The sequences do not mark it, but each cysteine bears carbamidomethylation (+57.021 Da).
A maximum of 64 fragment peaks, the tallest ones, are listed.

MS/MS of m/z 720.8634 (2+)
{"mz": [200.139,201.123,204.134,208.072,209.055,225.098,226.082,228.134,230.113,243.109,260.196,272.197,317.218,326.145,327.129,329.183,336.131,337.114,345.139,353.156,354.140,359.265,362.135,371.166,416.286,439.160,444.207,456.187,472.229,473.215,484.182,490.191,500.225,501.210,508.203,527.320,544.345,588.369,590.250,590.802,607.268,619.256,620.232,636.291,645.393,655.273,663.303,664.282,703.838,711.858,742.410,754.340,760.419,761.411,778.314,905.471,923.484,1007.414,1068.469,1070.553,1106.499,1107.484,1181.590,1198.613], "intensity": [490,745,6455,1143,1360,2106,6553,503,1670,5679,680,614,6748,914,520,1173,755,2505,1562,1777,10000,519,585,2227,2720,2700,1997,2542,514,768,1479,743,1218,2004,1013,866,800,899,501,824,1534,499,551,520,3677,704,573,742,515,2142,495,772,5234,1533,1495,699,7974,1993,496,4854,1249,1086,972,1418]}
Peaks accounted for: none
Peptide matches: no reliable match

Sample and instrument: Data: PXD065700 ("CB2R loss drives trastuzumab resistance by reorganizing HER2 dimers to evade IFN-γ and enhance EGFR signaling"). This sample is of Homo sapiens origin. Conditions of this sample: strain: HEK293T; material: cells; genotype: wild type. Proteolysis: trypsin. Acquisition: HCD on Q Exactive.